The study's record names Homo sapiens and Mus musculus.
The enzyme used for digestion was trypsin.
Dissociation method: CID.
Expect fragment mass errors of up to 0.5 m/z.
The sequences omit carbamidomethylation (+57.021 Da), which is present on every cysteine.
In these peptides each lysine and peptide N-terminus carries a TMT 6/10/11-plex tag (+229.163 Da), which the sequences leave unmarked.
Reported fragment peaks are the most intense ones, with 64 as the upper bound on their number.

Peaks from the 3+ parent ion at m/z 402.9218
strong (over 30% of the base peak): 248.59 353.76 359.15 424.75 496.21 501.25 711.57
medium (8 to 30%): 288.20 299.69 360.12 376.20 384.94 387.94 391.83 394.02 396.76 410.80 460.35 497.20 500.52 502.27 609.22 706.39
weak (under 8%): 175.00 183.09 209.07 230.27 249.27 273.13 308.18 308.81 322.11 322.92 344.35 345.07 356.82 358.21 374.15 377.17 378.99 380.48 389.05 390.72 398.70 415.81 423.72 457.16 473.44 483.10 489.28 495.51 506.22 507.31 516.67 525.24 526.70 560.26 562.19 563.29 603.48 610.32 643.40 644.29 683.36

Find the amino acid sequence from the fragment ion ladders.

Taking the precursor at m/z 402.9218 with its charge of 3+, we get a neutral mass of 1205.744 Da.

y ions in order from the C-terminus, measured from water plus a proton (19.018):
y1 175.00: +155.98 = R
y2 288.20: +113.20 = L/I
y3 359.15: +70.95 = A
y4 496.21: +137.06 = H
y5 609.22: +113.01 = L/I
y6 706.39: +97.17 = P
From the last y ion to the intact peptide (MH+): 500.36 = perhaps D + R, after taking off the terminal +229.16 (order unknown)

b ions in order from the N-terminus, measured from a proton (1.007):
b2 387.94: +386.93 = perhaps A + S, or G + T, after taking off the terminal +229.16 (order unknown)
b3 501.25: +113.31 = L/I
b5 711.57: +210.32 = perhaps L/I + P (order unknown)

From these steps alone: <gap 386.93>LPLHALR. I and L are not distinguished.

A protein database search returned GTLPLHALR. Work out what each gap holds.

386.93 = (tmt)-GT (calculated 387.232)
The whole peptide comes to 1205.745 Da, against 1205.744 measured.

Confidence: 99%
Peaks accounted for: 175.00 [y1] | 248.59 [y4^2] | 288.20 [y2] | 299.69 [b4^2] | 353.76 [y6^2] | 359.15 [y3] | 387.94 [b2] | 389.05 [b2 13C] | 424.75 [b6^2] | 460.35 [b7^2] | 496.21 [y4] | 497.20 [y4 13C] | 501.25 [b3] | 502.27 [b3 13C] | 609.22 [y5] | 610.32 [y5 13C] | 706.39 [y6] | 711.57 [b5]